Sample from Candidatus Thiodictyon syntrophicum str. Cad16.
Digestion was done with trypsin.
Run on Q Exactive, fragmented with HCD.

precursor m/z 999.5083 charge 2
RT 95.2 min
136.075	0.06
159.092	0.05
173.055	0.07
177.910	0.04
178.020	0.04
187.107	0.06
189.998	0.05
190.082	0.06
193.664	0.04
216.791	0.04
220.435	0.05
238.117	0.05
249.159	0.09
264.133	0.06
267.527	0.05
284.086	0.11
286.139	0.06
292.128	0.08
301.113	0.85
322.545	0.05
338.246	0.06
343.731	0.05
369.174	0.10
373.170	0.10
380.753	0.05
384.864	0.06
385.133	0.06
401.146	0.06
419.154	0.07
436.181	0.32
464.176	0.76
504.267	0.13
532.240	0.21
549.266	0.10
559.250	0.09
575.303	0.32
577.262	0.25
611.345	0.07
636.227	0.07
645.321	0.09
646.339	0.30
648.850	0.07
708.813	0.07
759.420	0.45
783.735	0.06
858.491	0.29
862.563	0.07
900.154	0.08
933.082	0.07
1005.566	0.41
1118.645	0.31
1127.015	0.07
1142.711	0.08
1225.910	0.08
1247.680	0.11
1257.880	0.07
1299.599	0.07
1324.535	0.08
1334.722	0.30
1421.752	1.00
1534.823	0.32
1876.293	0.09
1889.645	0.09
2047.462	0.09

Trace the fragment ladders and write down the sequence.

The neutral mass of the precursor (m/z 999.5083, 2+) is 1997.002 Da.

Reading from the C-terminal end, the y series starts at water plus a proton (19.018):
y? 504.267: +485.249 = an open gap
y? 575.303: +71.036 = A
y? 646.339: +71.036 = A
y? 759.420: +113.081 = L/I
y? 858.491: +99.071 = V
y? 1005.566: +147.075 = F
y? 1118.645: +113.079 = L/I
y? 1247.680: +129.035 = E
y? 1334.722: +87.042 = S
y? 1421.752: +87.030 = S
y? 1534.823: +113.071 = L/I
What remains between the final y ion and the whole peptide (MH+)? 463.19 = an open gap

b-ion ladder, read starting at the N-terminus, from a single proton (1.007):
b2 173.055: +172.048 = perhaps D + G (order unknown)
b3 301.113: +128.058 = Q
b4 464.176: +163.063 = Y
b5 577.262: +113.086 = L/I

Result: [172.048 Da]QYLSSELFVLAA[485.249 Da], incomplete where a mass is shown. I and L are not distinguished.

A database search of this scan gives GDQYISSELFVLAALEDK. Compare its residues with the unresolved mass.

- GD: calculated 172.048, observed 172.048
- LEDK: calculated 485.249, observed 485.249
Peptide mass: 1996.999 Da (calculated).

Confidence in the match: almost certain, 99%
Assigned peaks: 136.075 is imm(Y), 173.055 is b2, 264.133 is internal-QY-CO, 284.086 is b3-NH3, 292.128 is internal-QY, 301.113 is b3, 373.170 is y3-H2O, 436.181 is a4, 464.176 is b4, 504.267 is y4, 549.266 is a5, 559.250 is b5-H2O, 575.303 is y5, 577.262 is b5, 646.339 is y6, 759.420 is y7, 858.491 is y8, 1005.566 is y9, 1118.645 is y10, 1247.680 is y11, 1334.722 is y12, 1421.752 is y13, 1534.823 is y14